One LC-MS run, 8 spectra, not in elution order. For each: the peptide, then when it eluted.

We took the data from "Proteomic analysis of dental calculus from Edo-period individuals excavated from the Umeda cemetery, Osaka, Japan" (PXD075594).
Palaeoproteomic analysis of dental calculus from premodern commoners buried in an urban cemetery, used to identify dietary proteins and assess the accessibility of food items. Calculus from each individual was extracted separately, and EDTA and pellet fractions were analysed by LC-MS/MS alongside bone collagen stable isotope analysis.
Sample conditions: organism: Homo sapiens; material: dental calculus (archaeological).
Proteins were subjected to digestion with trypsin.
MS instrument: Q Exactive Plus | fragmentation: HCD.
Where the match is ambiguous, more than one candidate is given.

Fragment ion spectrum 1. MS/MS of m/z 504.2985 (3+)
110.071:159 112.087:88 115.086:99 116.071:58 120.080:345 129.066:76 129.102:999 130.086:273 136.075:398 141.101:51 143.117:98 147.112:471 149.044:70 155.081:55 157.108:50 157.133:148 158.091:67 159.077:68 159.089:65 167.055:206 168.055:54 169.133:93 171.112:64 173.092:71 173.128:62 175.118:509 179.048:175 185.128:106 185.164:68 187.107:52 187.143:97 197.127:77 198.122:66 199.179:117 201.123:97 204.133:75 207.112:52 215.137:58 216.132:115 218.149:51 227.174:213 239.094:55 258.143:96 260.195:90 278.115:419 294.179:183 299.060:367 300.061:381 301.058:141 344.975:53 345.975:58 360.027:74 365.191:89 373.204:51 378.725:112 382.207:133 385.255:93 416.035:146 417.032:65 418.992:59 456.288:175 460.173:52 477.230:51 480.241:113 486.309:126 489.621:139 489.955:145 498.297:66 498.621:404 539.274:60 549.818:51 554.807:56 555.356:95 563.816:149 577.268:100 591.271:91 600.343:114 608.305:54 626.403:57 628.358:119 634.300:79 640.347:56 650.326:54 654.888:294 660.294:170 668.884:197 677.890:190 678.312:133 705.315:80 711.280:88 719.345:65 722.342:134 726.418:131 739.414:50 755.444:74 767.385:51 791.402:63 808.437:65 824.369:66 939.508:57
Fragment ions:
y1: 175.118
y3: 385.255
y4: 486.309
y5: 600.343
y6++: 378.725
y11++: 628.358
y12++: 677.890
b4: 456.288
b5: 555.356
b6: 626.403
b7: 755.444
b10++: 563.816
b12++: 668.884
y1-H2O: 157.108
y1-NH3: 158.091
y6-NH3: 739.414
y8-NH3: 939.508
b2-NH3++: 120.080
b10-H2O++: 554.807
prec-H2O+++: 498.297
prec-NH3+++: 498.621
Imm-R-NH3: 112.087
Proposed sequence: RVSLVAERNTPLR
Confidence: confident
RT: 43.4 min

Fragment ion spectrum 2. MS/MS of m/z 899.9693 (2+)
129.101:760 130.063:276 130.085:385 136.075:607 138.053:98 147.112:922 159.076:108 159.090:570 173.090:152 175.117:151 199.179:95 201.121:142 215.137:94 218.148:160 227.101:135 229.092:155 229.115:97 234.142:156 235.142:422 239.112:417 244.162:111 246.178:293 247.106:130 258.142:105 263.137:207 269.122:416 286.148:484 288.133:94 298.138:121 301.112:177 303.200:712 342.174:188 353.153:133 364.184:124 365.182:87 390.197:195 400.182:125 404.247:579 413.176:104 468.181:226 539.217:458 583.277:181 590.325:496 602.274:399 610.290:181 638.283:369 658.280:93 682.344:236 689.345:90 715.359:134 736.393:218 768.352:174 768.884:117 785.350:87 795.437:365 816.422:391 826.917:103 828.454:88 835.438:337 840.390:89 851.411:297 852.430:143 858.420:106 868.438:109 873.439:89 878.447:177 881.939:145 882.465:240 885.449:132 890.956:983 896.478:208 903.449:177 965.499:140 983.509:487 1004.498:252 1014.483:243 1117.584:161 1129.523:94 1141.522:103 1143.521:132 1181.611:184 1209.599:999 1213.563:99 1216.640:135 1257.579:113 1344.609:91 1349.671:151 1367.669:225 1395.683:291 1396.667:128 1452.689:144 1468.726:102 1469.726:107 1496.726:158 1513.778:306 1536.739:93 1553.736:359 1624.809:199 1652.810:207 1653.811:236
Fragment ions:
y1: 147.112
y2: 246.178
y3: 303.200
y4: 404.247
y5: 590.325
y7: 816.422
y8: 903.449
y9: 1004.498
y10: 1117.584
y11: 1216.640
y14: 1513.778
y15++: 835.438
b2: 286.148
b5: 583.277
b6: 682.344
b7: 795.437
b8: 896.478
b9: 983.509
b11: 1209.599
b12: 1395.683
b13: 1496.726
b14: 1553.736
b15: 1652.810
b15++: 826.917
y1-H2O: 129.101
y1-NH3: 130.085
y8-H2O: 885.449
b2-NH3: 269.122
b9-H2O: 965.499
b12-H2O++: 689.345
b14-NH3: 1536.739
a11: 1181.611
a13: 1468.726
a15: 1624.809
prec-H2O++: 890.956
int TG: 159.076
int EV-CO: 201.121
int IT: 215.137
int PE: 227.101
int EV: 229.115
int TGV: 258.142
int WT: 288.133
int PAE: 298.138
int PEW: 413.176
Imm-W: 159.090
a13 isotope: 1469.726
b15 isotope: 1653.811
Proposed sequence: ERPAEVITSPEWTGVK
Confidence: confident
RT: 76.5 min

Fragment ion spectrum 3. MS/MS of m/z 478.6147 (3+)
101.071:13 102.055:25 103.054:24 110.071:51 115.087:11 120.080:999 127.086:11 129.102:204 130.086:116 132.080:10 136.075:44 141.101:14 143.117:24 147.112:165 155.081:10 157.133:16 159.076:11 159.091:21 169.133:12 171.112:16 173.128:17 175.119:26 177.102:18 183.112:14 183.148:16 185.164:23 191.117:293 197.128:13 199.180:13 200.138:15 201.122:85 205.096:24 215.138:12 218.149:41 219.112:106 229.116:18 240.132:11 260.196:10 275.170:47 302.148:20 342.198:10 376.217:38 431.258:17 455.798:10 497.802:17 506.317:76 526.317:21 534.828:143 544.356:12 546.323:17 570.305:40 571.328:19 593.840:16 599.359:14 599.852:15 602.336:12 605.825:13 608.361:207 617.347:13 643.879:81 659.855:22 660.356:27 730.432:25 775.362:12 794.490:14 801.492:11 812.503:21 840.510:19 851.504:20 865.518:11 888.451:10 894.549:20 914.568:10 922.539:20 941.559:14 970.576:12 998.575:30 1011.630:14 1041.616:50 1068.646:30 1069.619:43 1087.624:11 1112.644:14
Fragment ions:
y1: 147.112
y2: 218.149
y3: 275.170
y4: 376.217
y6: 546.323
y8: 801.492
y9: 914.568
y10: 1011.630
y10++: 506.317
y11: 1068.646
y11++: 534.828
y12++: 608.361
y13++: 643.879
b2: 219.112
y1-H2O: 129.102
y1-NH3: 130.086
y2-H2O: 200.138
y2-NH3: 201.122
y10-NH3++: 497.802
y11-NH3++: 526.317
y12-H2O++: 599.359
b11-H2O++: 571.328
a2: 191.117
int GP-CO: 127.086
int GL-CO: 143.117
int GP: 155.081
int TG: 159.076
int GL: 171.112
int FG-CO: 177.102
int LT-H2O: 197.128
int FG: 205.096
int LT: 215.138
int FGP: 302.148
Imm-F: 120.080
Proposed sequence: FAFGPLRVGLTGAK
Confidence: confident
RT: 101.4 min

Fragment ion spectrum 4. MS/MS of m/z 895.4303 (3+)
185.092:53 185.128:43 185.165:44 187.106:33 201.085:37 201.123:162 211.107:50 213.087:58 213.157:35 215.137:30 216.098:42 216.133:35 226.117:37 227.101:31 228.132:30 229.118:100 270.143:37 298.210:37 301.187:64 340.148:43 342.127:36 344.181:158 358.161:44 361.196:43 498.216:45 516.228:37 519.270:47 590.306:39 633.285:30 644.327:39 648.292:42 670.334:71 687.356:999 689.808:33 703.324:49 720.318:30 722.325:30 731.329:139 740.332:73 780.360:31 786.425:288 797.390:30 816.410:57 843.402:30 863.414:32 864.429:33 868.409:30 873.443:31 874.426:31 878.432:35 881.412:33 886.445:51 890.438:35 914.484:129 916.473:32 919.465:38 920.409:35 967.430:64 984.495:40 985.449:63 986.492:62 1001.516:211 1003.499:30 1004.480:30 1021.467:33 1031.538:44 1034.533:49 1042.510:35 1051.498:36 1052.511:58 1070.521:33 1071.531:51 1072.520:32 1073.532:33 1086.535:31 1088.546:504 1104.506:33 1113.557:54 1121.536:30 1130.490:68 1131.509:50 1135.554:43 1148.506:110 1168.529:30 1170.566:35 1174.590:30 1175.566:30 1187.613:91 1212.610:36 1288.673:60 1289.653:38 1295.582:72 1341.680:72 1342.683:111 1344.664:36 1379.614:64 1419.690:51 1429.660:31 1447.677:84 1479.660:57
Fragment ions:
y2: 361.196
y4: 519.270
y5: 590.306
y6: 687.356
y6++: 344.181
y7: 786.425
y8: 914.484
y9: 1001.516
y10: 1088.546
y11: 1187.613
y12: 1288.673
b2: 229.118
b3: 358.161
b5: 516.228
b6: 644.327
b9: 985.449
b10: 1148.506
b11: 1295.582
b11++: 648.292
y6-NH3: 670.334
y9-NH3: 984.495
y10-H2O: 1070.521
y10-NH3: 1071.531
b2-H2O: 211.107
b3-H2O: 340.148
b5-H2O: 498.216
b9-H2O: 967.430
b10-H2O: 1130.490
b12-NH3: 1379.614
b12-H2O++: 689.808
b13-H2O: 1479.660
b13-H2O++: 740.332
a2: 201.123
int VS: 187.106
int EA: 201.085
int SQ: 216.098
int SK: 216.133
int PAG: 226.117
int PE: 227.101
int QV: 228.132
int PED: 342.127
Proposed sequence: EVEASKPEDYFTTVSSQVPAGTWR
Confidence: confident
RT: 99.1 min

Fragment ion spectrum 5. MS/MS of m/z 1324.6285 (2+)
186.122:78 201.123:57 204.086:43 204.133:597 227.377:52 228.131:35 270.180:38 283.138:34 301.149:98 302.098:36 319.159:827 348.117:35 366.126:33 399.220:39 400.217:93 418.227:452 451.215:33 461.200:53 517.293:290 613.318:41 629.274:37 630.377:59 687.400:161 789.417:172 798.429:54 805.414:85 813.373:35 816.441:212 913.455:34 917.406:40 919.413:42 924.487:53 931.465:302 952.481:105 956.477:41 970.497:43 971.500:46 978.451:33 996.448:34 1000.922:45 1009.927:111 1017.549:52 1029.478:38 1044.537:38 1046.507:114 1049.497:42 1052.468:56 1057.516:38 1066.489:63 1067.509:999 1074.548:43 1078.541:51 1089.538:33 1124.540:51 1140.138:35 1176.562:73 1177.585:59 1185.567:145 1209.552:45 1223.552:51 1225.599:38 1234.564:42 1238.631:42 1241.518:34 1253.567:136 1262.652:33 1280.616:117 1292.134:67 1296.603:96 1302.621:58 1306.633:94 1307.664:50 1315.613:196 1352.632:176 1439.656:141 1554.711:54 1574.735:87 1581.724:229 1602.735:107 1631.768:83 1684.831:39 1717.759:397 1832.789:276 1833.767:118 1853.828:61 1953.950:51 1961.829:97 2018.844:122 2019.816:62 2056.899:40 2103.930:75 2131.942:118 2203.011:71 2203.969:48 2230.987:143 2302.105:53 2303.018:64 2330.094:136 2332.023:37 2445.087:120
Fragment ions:
y2: 204.133
y3: 319.159
y4: 418.227
y5: 517.293
y6: 630.377
y7: 687.400
y8: 816.441
y9: 931.465
y10: 1046.507
y11: 1209.552
y12: 1296.603
y15: 1581.724
y22++: 1185.567
b3: 366.126
b7: 805.414
b8: 952.481
b9: 1067.509
b10: 1124.540
b11: 1253.567
b12: 1352.632
b13: 1439.656
b14: 1602.735
b15: 1717.759
b16: 1832.789
b17: 1961.829
b18: 2018.844
b18++: 1009.927
b19: 2131.942
b20: 2230.987
b21: 2330.094
b22: 2445.087
y2-H2O: 186.122
y3-H2O: 301.149
y4-H2O: 400.217
y8-H2O: 798.429
y9-H2O: 913.455
y10-NH3: 1029.478
y22-H2O++: 1176.562
y23-NH3++: 1234.564
b3-H2O: 348.117
b4-H2O: 461.200
b9-H2O: 1049.497
b18-H2O++: 1000.922
a8: 924.487
a14: 1574.735
a19: 2103.930
a20: 2203.011
prec-H2O++: 1315.613
int SI: 201.123
int GIV: 270.180
int DGE: 302.098
int EGIV: 399.220
Proposed sequence: YDSILGRFDGEVSYDDEGIVVDGK
Confidence: fairly confident
RT: 104.7 min

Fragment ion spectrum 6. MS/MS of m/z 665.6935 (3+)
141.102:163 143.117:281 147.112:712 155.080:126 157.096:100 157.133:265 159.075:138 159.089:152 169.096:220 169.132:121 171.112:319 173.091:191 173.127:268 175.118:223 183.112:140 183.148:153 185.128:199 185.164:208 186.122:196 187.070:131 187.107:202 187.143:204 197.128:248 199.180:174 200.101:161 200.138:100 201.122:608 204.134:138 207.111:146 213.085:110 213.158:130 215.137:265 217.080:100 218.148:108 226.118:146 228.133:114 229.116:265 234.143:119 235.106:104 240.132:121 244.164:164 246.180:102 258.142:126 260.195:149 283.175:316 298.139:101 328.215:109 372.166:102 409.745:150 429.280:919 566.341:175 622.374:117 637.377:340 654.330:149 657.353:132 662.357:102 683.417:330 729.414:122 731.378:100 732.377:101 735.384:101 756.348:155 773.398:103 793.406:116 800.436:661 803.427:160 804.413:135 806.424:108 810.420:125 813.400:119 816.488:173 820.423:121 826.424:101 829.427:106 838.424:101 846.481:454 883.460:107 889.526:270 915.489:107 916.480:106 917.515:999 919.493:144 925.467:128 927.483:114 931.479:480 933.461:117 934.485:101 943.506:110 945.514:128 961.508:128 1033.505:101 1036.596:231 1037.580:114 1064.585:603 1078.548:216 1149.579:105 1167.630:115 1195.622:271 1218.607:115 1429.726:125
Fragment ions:
y1: 147.112
y4: 429.280
y5: 566.341
y6: 637.377
y7: 800.436
y8: 931.479
y9: 1078.548
y10: 1149.579
b3: 200.101
b7: 683.417
b8: 846.481
b9: 917.515
b10: 1064.585
b11: 1195.622
b13: 1429.726
a9: 889.526
a10: 1036.596
a11: 1167.630
int PGK: 283.175
int YAH: 372.166
Proposed sequence: AAGLRTLYAFMYAHPGKK
Confidence: confident
RT: 88.7 min

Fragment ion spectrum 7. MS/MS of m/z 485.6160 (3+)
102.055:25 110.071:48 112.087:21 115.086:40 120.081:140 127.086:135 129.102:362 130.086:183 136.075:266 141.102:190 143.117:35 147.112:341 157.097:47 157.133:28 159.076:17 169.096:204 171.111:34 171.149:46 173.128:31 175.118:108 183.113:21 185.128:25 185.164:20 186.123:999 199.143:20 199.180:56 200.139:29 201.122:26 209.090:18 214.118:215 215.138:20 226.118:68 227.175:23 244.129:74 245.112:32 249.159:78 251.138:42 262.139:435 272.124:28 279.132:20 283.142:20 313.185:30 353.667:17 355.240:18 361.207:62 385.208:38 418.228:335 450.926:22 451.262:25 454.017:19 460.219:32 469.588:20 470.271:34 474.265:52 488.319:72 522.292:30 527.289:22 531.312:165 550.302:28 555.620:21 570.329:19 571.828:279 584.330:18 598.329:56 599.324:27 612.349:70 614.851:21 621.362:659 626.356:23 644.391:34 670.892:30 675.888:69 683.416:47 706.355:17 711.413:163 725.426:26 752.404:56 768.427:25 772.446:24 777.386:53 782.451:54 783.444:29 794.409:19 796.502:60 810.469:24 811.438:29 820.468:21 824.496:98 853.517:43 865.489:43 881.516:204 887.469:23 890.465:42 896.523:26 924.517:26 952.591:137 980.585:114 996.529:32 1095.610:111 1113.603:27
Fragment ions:
y1: 147.112
y2: 262.139
y3: 361.207
y4: 418.228
y5: 531.312
y6: 644.391
y8: 772.446
y10++: 522.292
y11++: 571.828
y12++: 621.362
y13++: 670.892
b2: 214.118
b3: 313.185
b8: 811.438
b9: 924.517
y1-H2O: 129.102
y1-NH3: 130.086
y2-H2O: 244.129
y2-NH3: 245.112
b8-NH3: 794.409
a2: 186.123
a8: 783.444
a9: 896.523
int IG-CO: 143.117
int GV: 157.097
int AL-CO: 157.133
int IG: 171.111
int VV-CO: 171.149
int AL: 185.128
int VV: 199.143
int LI-CO: 199.180
int LI: 227.175
int GVD: 272.124
int IGVD: 385.208
int VVRD: 470.271
Imm-R-NH3: 112.087
Proposed sequence: NVVVRDGALIGVDK
Confidence: confident
RT: 64.3 min

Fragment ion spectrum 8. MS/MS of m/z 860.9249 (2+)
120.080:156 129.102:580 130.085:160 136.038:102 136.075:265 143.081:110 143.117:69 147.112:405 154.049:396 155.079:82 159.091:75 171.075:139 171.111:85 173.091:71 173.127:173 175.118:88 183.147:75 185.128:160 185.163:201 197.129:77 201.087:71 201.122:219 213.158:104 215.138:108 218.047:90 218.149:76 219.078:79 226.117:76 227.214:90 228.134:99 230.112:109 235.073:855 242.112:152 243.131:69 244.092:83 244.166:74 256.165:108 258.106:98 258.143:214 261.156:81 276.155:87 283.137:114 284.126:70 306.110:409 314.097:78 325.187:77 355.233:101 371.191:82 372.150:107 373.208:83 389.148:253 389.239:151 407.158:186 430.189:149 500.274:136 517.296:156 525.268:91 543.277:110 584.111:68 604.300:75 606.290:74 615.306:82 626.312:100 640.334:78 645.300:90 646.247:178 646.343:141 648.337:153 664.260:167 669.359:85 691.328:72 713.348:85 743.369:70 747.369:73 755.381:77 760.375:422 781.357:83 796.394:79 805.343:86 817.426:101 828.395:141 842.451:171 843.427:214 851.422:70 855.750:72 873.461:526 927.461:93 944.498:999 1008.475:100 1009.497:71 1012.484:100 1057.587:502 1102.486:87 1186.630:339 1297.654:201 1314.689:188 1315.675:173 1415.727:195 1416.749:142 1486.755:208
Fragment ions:
y1: 147.112
y2: 276.155
y3: 389.239
y4: 517.296
y5: 646.343
y6: 760.375
y7: 873.461
y8: 944.498
y9: 1057.587
y10: 1186.630
y11: 1314.689
y12: 1415.727
y13: 1486.755
b2: 235.073
b3: 306.110
b4: 407.158
b6: 664.260
y1-H2O: 129.102
y1-NH3: 130.085
y2-H2O: 258.143
y4-NH3: 500.274
y8-NH3: 927.461
y11-NH3: 1297.654
b2-CH4SO: 171.075
b3-CH4SO: 242.112
b4-H2O: 389.148
b6-H2O: 646.247
b7-CH4SO: 713.348
int AT-H2O: 155.079
int AT: 173.091
int IA: 185.128
int EI-CO: 215.138
int M[+15.9949]A: 219.078
int LN: 228.134
int TQ: 230.112
int EI: 243.131
int NE: 244.092
int QE: 258.106
int QEI: 371.191
int NEQ: 372.150
int ATQE: 430.189
Proposed sequence: SM[+15.9949]ATQEIALNEQLEK
Confidence: confident
RT: 67.1 min